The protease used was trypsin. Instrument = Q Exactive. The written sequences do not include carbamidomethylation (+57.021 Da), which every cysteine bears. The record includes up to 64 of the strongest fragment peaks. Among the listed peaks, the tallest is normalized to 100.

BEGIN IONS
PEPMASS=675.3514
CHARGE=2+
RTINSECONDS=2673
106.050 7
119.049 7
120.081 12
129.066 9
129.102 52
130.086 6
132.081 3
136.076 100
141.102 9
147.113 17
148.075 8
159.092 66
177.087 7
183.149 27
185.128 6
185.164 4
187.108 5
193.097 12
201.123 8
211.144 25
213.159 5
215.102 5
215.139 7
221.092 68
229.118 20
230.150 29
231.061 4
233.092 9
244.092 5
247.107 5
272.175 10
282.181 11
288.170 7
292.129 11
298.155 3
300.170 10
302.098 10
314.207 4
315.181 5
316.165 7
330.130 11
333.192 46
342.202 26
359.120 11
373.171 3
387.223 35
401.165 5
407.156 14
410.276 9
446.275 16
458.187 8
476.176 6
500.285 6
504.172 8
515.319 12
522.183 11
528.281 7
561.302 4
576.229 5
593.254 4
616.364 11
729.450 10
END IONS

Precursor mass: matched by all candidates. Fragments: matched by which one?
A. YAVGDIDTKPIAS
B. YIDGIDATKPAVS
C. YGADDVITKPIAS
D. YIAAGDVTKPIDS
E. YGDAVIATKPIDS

C fits best. Matching the b and y ions to the spectrum gives 5 for A, 1 for B, 10 for C, 1 for D and 3 for E.

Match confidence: confident, 99%
Matched peaks: y1 (106.050), Y immonium (136.076), y2 (177.087), a2 (193.097), b2 (221.092), internal GAD (244.092), internal PIA (282.181), b3 (292.129), y6-17^2+ (300.170), internal ADD (302.098), internal VIT (314.207), internal DDV (330.130), internal GADD (359.120), y4 (387.223), internal ADDV (401.165), b4 (407.156), internal KPIA (410.276), b5-18 (504.172), y5 (515.319), b5 (522.183), y6 (616.364), y7 (729.450)